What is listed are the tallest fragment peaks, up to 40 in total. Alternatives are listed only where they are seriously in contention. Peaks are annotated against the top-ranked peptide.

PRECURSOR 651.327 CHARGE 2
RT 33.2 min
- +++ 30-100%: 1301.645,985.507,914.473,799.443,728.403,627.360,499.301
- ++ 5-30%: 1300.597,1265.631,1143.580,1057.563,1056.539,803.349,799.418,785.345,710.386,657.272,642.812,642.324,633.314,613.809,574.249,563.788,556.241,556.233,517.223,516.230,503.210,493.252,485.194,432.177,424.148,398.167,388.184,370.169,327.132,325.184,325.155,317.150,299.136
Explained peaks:
| m/z | ion |
|---|---|
| 299.136 | b(4)-18 |
| 317.150 | b(4) |
| 370.169 | b(5)-18 |
| 388.184 | b(5) |
| 485.194 | b(6)-18 |
| 493.252 | y(9)^2 |
| 499.301 | y(4) |
| 503.210 | b(6) |
| 556.233 | b(7)-18 |
| 574.249 | b(7) |
| 613.809 | y(12)-18^2 |
| 627.360 | y(5) |
| 642.324 | parent-18^2 |
| 642.812 | parent-17^2 |
| 728.403 | y(6) |
| 785.345 | b(9)-18 |
| 799.443 | y(7) |
| 803.349 | b(9) |
| 914.473 | y(8) |
| 985.507 | y(9) |
| 1056.539 | y(10) |
| 1143.580 | y(11) |
| 1301.645 | parent |
Candidate: GTSAADATQPNLR [almost certain]
Modified residues: none
Molecular formula: C52H88N18O21
Calculated monoisotopic mass: 1300.6371 Da
Bonds covered: 8 of 12
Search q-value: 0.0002
Precursor neutral mass: 1300.639 Da

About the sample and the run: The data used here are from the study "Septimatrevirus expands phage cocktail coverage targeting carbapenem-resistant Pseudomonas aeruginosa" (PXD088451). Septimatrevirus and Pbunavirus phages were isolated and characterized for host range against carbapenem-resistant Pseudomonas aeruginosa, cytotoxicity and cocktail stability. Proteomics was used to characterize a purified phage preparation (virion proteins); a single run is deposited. Proteins extracted in SDT buffer at 95°C, FASP digestion with trypsin, peptides extracted with formic acid/acetonitrile into PEG-preloaded vials; nanoLC (RSLC, 2-column, 108 min) DDA on timsTOF HT. Proteins were proteolysed with trypsin. The instrument was timsTOF HT.